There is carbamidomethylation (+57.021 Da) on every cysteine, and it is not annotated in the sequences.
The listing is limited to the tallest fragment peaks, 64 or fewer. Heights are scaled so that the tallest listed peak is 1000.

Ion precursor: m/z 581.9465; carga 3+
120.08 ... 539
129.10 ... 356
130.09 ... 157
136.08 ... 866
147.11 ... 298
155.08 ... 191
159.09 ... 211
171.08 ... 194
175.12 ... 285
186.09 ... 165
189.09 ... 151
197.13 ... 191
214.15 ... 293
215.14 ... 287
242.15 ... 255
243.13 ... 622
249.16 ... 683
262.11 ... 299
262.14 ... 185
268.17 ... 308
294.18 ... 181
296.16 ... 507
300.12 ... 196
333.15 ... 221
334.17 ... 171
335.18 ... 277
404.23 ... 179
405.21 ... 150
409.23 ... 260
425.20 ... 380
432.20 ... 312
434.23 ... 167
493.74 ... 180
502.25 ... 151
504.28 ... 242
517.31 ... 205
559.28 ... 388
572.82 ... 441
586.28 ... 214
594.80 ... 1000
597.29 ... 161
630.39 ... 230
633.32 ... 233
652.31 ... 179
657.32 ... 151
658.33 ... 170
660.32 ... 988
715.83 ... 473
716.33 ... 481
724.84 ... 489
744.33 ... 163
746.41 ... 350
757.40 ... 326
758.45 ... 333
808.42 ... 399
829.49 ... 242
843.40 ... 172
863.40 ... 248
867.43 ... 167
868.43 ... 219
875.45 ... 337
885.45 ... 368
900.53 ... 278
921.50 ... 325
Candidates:
* (pyro)-QALEMANQELENKDK: 0.99
Error: +1.8 ppm
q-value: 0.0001
Protein match: Tropomyosin (PSYICH_LOCUS13360, A0A9P0GJV2)
Residues: 62-76
Residues whose order the peaks leave open: Q1-L3, N12-K13
Ion assignments:
120.08 ... 539 "n/a"
129.10 ... 356 "y1-H2O"
130.09 ... 157 "y1-NH3"
136.08 ... 866 "n/a"
147.11 ... 298 "y1"
155.08 ... 191 "a2"
159.09 ... 211 "n/a"
171.08 ... 194 "n/a"
175.12 ... 285 "n/a"
186.09 ... 165 "n/a"
189.09 ... 151 "n/a"
197.13 ... 191 "n/a"
214.15 ... 293 "n/a"
215.14 ... 287 "n/a"
242.15 ... 255 "n/a"
243.13 ... 622 "n/a"
249.16 ... 683 "n/a"
262.11 ... 299 "n/a"
262.14 ... 185 "y2"
268.17 ... 308 "a3"
294.18 ... 181 "n/a"
296.16 ... 507 "b3"
300.12 ... 196 "n/a"
333.15 ... 221 "n/a"
334.17 ... 171 "n/a"
335.18 ... 277 "n/a"
404.23 ... 179 "n/a"
405.21 ... 150 "n/a"
409.23 ... 260 "n/a"
425.20 ... 380 "b4"
432.20 ... 312 "n/a"
434.23 ... 167 "n/a"
493.74 ... 180 "y8-NH3++"
502.25 ... 151 "y8++"
504.28 ... 242 "y4"
517.31 ... 205 "n/a"
559.28 ... 388 "y9++"
572.82 ... 441 "n/a"
586.28 ... 214 "y10-NH3++"
594.80 ... 1000 "y10++"
597.29 ... 161 "n/a"
630.39 ... 230 "n/a"
633.32 ... 233 "y5"
652.31 ... 179 "n/a"
657.32 ... 151 "n/a"
658.33 ... 170 "n/a"
660.32 ... 988 "y11++"
715.83 ... 473 "y12-H2O++"
716.33 ... 481 "y12-NH3++"
724.84 ... 489 "y12++"
744.33 ... 163 "n/a"
746.41 ... 350 "y6"
757.40 ... 326 "n/a"
758.45 ... 333 "n/a"
808.42 ... 399 "n/a"
829.49 ... 242 "n/a"
843.40 ... 172 "n/a"
863.40 ... 248 "n/a"
867.43 ... 167 "n/a"
868.43 ... 219 "n/a"
875.45 ... 337 "y7"
885.45 ... 368 "n/a"
900.53 ... 278 "n/a"
921.50 ... 325 "n/a"

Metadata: The specimen is from Psylliodes chrysocephalus. Conditions of this sample: material: whole body, adult females (pool of 4). Enzymatic digestion was performed using trypsin. Mass spectrometer: Q Exactive. Fragmentation method: HCD.